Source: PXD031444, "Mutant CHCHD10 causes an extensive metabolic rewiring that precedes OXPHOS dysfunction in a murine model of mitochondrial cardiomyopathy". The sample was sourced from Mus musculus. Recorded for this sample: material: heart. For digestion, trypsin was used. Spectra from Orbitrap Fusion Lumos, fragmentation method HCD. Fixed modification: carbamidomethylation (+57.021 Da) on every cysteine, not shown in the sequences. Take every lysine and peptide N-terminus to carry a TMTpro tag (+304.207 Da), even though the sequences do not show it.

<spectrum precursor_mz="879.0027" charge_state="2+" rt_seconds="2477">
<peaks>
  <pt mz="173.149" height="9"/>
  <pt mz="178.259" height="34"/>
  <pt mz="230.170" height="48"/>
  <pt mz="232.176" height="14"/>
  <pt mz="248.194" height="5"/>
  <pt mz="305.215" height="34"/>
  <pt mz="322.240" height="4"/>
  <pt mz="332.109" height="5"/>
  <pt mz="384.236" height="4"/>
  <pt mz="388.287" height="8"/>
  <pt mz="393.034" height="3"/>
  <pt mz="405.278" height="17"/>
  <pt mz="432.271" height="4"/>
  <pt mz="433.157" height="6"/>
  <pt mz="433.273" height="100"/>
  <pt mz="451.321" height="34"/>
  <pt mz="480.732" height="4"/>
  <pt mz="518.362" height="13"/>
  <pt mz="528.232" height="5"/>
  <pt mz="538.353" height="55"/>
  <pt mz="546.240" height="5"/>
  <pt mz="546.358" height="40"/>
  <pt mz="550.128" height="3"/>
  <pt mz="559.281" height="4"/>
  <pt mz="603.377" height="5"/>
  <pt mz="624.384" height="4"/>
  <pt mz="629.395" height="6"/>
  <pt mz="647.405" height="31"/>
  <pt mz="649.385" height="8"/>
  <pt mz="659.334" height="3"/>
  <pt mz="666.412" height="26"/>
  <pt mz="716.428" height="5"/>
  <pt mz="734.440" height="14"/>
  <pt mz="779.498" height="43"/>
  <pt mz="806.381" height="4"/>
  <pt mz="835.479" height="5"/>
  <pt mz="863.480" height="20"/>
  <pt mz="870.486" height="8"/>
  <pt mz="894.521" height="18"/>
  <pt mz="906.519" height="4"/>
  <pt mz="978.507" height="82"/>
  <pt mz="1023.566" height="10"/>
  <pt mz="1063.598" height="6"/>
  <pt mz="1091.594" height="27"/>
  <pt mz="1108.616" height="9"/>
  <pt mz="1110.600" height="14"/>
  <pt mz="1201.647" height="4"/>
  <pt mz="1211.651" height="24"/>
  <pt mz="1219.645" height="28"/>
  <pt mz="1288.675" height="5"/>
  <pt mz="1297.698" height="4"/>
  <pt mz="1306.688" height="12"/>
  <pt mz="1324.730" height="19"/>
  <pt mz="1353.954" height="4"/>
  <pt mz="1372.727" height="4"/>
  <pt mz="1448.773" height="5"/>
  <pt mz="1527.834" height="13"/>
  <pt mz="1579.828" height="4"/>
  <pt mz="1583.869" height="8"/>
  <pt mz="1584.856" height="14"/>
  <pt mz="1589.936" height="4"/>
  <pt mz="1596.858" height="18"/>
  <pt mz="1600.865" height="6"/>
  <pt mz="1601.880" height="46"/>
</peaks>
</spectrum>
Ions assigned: b1 = 433.27 | b6 = 978.51 | y2 = 538.35 | y4 = 779.50 | b2 = 546.36 | cleaved tag = 305.22 | y1 = 451.32 | b3 = 647.41 | b8 = 1219.65 | b7 = 1091.59 | y3 = 666.41 | y8 = 1211.65 | b5 = 863.48 | y9 = 1324.73 | y5 = 894.52 | a1 = 405.28 | y7 = 1110.60 | b4 = 734.44 | a2 = 518.36 | b9 = 1306.69 | y6 = 1023.57 | prec-NH3^2 = 870.49 | y3-NH3 = 649.39 | a7 = 1063.60 | b3-H2O = 629.40 | int(TSEN[+0.9840]) = 433.16 | int(SEN[+0.9840]) = 332.11 | b9-H2O = 1288.68 | b4-H2O = 716.43 | b8-H2O = 1201.65
Proposed sequence: QLTSEN[+0.9840]LQSK - 99%
Calculated monoisotopic mass: 1755.9864 Da | Matched intensity: 69% | Cleavages seen: 9 of 9 | Protein: Electron transfer flavoprotein-ubiquinone oxidoreductase, mitochondrial (Etfdh, Q921G7) | Residues: 416-425 | Organism: Mus musculus | Observed mass: 1755.991 Da | Residues the ladder does not order: none